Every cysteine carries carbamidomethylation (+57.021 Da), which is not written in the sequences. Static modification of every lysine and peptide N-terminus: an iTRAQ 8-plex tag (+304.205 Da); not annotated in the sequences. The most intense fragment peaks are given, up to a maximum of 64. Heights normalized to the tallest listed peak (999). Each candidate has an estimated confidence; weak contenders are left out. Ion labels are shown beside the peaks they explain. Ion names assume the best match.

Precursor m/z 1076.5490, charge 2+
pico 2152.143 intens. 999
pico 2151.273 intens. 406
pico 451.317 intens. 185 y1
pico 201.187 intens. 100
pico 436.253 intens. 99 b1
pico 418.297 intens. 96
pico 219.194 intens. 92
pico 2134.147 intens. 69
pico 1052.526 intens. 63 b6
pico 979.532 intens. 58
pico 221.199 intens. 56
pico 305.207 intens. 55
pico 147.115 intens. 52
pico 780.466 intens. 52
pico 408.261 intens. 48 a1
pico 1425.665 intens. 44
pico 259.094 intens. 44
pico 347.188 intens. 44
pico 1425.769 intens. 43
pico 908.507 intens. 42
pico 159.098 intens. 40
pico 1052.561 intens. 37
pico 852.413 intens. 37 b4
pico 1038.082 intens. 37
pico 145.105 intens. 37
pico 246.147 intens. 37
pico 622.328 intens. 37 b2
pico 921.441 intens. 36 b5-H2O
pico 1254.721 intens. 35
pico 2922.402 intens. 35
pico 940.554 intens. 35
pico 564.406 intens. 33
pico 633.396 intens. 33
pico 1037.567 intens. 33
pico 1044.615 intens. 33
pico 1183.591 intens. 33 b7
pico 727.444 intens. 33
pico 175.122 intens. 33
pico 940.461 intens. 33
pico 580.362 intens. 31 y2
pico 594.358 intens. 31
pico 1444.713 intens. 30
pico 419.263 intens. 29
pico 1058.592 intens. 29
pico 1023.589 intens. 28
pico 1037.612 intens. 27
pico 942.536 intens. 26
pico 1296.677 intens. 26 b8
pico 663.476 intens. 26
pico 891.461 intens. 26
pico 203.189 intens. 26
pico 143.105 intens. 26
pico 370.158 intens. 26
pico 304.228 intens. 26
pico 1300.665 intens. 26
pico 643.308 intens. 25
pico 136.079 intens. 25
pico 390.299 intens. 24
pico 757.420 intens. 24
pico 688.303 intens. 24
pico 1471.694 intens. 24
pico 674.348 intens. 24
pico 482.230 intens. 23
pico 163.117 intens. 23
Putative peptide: MWTESIMLEFEK
Match probability: 90%
Calculated monoisotopic mass: 2151.1206 Da
Bond coverage: 8 of 11
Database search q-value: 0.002
Neutral mass: 2151.083 Da

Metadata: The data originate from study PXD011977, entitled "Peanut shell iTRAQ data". The sample was prepared from Arachis hypogaea. The sample: run type: fraction series; material: shell; extract: high-pH reversed-phase peptide fraction; itraq channels: mixed treatment conditions. Proteins were subjected to digestion with trypsin. Measurements were performed with TripleTOF 5600 as the instrument.